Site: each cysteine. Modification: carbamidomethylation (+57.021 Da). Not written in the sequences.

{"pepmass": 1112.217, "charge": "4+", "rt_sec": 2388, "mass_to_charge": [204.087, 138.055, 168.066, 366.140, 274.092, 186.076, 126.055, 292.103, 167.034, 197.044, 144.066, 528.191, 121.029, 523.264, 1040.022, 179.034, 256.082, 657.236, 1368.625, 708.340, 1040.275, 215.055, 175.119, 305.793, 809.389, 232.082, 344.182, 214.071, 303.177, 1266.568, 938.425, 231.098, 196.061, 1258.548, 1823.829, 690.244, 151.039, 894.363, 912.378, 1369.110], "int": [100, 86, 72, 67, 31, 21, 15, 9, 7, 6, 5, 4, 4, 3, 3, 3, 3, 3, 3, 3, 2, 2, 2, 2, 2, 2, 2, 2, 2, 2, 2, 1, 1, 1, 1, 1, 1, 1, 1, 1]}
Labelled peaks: -
Best match: unknown
Measured neutral mass: 4444.839 Da

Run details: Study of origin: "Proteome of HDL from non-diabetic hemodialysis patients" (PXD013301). Sample species: Homo sapiens. Sample details: material: HDL from plasma; clinical group: healthy control (potential kidney donor). Digestion enzyme: trypsin. The instrument was Q Exactive.